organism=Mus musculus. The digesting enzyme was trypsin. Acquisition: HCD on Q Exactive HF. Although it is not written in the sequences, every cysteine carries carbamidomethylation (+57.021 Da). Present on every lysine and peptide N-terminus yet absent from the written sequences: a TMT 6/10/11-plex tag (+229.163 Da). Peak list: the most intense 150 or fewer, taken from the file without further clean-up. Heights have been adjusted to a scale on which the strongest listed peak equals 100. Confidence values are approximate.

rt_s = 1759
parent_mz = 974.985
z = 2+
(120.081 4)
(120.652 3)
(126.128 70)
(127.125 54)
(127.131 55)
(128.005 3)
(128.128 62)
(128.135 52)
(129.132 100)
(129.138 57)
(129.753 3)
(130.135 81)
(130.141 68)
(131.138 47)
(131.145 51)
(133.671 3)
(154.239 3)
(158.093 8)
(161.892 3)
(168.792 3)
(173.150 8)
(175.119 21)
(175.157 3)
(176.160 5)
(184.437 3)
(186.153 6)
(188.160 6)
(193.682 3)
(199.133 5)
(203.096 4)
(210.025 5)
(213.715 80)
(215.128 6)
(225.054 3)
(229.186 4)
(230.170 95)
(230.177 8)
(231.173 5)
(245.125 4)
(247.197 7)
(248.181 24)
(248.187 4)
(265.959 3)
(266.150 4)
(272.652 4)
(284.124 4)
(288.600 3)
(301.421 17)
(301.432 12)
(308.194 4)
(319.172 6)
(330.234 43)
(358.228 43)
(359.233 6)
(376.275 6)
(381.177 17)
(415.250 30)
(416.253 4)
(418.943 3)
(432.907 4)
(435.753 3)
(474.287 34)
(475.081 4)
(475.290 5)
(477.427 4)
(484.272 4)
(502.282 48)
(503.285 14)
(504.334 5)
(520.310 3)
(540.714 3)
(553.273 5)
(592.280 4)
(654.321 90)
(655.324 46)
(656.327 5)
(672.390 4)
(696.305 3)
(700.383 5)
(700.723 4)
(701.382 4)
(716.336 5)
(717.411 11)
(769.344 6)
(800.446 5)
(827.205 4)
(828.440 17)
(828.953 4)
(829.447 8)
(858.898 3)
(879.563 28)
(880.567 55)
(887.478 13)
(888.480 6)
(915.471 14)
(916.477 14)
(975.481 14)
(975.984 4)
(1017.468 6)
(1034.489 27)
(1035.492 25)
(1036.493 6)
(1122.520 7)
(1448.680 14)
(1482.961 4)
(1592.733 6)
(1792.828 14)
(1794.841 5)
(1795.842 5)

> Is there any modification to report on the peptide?
None to report.

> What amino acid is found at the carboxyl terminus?
Arginine, written R.

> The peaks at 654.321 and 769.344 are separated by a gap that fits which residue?
The separation is 115.023, consistent with aspartate (D) at residue mass 115.027.

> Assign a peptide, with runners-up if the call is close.
QGSPTQSPPADTSFGSR
Estimated confidence: 0.99

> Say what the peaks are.
129.132,reporter ion
230.170,whole tag
654.321,y(6)
130.135,reporter ion
126.128,reporter ion
130.141,reporter ion
128.128,reporter ion
129.138,reporter ion
127.131,reporter ion
127.125,reporter ion
128.135,reporter ion
131.145,reporter ion
502.282,b(3)
131.138,reporter ion
655.324,y(6) iso1
358.228,b(1)
330.234,a(1)
474.287,a(3)
415.250,b(2)
1034.489,y(10)
1035.492,y(10) iso1
175.119,y(1)
381.177,internal-PPAD
828.440,b(6)
915.471,b(7)
916.477,b(7) iso1
503.285,b(3) iso1
887.478,a(7)
829.447,b(6) iso1
158.093,y(1)-17
1036.493,y(10) iso2
888.480,a(7) iso1
319.172,y(3)
769.344,y(7)
359.233,b(1) iso1
1017.468,y(10)-17
475.290,a(3) iso1
553.273,y(5)
231.173,whole tag iso1
700.383,b(5)
656.327,y(6) iso2
800.446,a(6)
266.150,internal-PPA
284.124,internal-PAD
416.253,b(2) iso1
245.125,y(2)-17
672.390,a(5)
120.081,F immonium
484.272,b(3)-18
701.382,b(5) iso1

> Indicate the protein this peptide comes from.
Regulating synaptic membrane exocytosis protein 1 (Rims1, Q99NE5), residues 1021 to 1037.